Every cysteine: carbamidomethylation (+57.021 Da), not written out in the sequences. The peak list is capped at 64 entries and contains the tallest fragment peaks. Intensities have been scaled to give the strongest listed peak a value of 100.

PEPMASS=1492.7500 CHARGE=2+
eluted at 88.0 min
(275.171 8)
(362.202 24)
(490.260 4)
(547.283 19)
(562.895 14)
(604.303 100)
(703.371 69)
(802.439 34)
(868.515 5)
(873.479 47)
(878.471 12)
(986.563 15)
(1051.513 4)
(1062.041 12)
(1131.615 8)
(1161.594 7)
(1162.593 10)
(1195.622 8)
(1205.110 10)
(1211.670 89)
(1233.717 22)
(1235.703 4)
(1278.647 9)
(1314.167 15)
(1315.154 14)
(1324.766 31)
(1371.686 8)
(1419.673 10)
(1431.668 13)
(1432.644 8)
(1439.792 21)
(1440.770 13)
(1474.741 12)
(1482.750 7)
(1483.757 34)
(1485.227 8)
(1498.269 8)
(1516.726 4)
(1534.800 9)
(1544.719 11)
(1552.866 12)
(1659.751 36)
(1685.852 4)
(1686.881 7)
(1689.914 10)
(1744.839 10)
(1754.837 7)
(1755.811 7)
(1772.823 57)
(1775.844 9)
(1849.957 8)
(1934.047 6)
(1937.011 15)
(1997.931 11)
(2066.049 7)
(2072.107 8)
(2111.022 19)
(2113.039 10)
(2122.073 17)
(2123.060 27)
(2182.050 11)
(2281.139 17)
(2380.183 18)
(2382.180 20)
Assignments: [(604.303, "y7"), (1211.670, "y13"), (703.371, "y8"), (1772.823, "b16"), (873.479, "y10"), (1659.751, "b15"), (802.439, "y9"), (1324.766, "y14"), (2123.060, "y21+i"), (362.202, "y4"), (1439.792, "y15"), (2111.022, "b19"), (547.283, "y6"), (2380.183, "b22"), (2122.073, "y21"), (2281.139, "b21"), (1314.167, "y26^2"), (1937.011, "y19"), (986.563, "y11"), (1552.866, "y16"), (2182.050, "b20"), (1544.719, "b14"), (1997.931, "b18"), (1689.914, "y17"), (1205.110, "y24^2"), (1744.839, "a16"), (1278.647, "y25^2"), (275.171, "y3"), (1849.957, "y18"), (1371.686, "y27^2"), (1161.594, "y23^2"), (1755.811, "b16-NH3"), (1516.726, "a14"), (490.260, "y5")]
Proposed sequence: LQDAFSSIGQSCHLDLPQIAVVGGQSAGK with an M+1 precursor
Match confidence: 90%
Not ruled out: none
Modifications: only the fixed ones
Share of listed intensity explained: 72%
Backbone bonds with an ion: 22 of 28
Taxon: Homo sapiens
Precursor neutral mass: 2983.485 Da (M+1 peak)
Stretches of unproven order: L1-Q2, S7-I8, G9-Q10, P17-Q18, A27-K29

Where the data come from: Sample: Homo sapiens. Sample details: strain: NB4; material: cells; medium: RPMI-1640; method: label-free nanoLC-MS/MS, Q Exactive, Top10 HCD. Digestion was done with trypsin. Tandem mass spectra were obtained by HCD.